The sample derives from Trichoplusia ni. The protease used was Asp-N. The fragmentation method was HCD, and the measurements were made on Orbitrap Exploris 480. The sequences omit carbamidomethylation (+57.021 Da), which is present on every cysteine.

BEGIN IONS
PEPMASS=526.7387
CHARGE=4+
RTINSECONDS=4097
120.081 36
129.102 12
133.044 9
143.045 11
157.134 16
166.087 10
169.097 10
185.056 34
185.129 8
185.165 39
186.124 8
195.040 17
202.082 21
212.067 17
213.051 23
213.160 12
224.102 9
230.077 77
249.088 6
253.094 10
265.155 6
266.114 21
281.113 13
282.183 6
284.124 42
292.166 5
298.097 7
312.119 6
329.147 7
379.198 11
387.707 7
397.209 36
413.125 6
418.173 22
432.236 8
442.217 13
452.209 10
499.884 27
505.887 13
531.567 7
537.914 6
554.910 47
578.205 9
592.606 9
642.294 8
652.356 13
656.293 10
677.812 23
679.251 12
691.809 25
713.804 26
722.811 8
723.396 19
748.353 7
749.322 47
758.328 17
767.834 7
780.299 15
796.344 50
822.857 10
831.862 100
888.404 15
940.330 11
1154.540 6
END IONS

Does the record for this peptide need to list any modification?
Nope.

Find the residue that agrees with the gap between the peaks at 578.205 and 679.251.
It works out to 101.046, which fits threonine (T) (residue mass 101.048).

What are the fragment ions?
831.862 (y13++), 230.077 (b2), 796.344 (y12++), 554.910 (y13+++), 185.165 (int(VI-CO)), 120.081 (immonium F), 213.051 (b2-NH3), 418.173 (y3), 202.082 (a2), 212.067 (b2-H2O), 157.134 (int(IA-CO)), 888.404 (y14++), 780.299 (y6), 281.113 (y2), 442.217 (b11+++), 213.160 (int(VI)), 679.251 (y5), 940.330 (y7), 253.094 (int(HD)), 822.857 (y13-H2O++), 166.087 (y1), 578.205 (y4), 133.044 (immonium C(cam)), 592.606 (y14+++), 432.236 (int(AGFR)), 185.129 (int(IA)), 298.097 (int(CH)), 767.834 (y11++), 329.147 (b3), 312.119 (b3-NH3), 413.125 (int(CHD)), 292.166 (int(YK))

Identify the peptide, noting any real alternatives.
DNVIAGFRYKCTTCHDF (prob. 99%)

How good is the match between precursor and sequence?
m/z calculated: 526.7398. Resulting error: -2.2 ppm.

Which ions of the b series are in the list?
b2, b3 and b11.